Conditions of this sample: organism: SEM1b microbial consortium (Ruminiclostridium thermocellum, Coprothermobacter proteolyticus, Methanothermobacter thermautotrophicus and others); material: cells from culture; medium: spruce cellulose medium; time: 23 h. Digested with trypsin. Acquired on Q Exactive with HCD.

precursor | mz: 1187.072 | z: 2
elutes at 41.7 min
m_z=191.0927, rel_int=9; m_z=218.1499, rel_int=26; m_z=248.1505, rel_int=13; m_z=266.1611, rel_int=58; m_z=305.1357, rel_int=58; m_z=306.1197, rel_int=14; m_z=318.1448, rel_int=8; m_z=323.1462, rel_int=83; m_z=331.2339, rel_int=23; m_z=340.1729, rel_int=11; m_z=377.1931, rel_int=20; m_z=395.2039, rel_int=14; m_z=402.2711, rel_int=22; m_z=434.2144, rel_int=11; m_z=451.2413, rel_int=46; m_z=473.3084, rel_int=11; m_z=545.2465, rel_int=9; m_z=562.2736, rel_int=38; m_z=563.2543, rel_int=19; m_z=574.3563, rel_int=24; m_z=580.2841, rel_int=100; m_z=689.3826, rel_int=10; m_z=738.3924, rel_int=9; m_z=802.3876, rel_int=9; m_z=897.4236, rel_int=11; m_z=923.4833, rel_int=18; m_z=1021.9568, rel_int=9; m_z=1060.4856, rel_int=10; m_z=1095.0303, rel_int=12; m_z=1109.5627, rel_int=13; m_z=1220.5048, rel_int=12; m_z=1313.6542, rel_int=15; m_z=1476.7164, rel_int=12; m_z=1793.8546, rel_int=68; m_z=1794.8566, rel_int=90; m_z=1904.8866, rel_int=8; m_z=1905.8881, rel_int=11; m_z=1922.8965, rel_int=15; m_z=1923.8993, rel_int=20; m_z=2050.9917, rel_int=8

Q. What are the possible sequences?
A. NAHKEPGYYGFWSFDTAALAK (prob. 99%)

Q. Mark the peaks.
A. y_2 (218.1499), int. HK (266.1611), b_3-H2O (305.1357), b_3-NH3 (306.1197), int. PGY (318.1448), b_3 (323.1462), y_3 (331.2339), int. HKE-H2O (377.1931), int. HKE (395.2039), y_4 (402.2711), b_4-NH3 (434.2144), b_4 (451.2413), y_5 (473.3084), b_5-H2O (562.2736), b_5-NH3 (563.2543), y_6 (574.3563), b_5 (580.2841), y_7 (689.3826), b_8 (897.4236), y_9 (923.4833), b_18^2 (1021.9568), b_9 (1060.4856), y_10 (1109.5627), y_12 (1313.6542), y_13 (1476.7164), y_16 (1793.8546), y_16 M+1 (1794.8566), y_17-H2O (1904.8866), y_17-H2O M+1 (1905.8881), y_17 (1922.8965), y_17 M+1 (1923.8993), y_18 (2050.9917)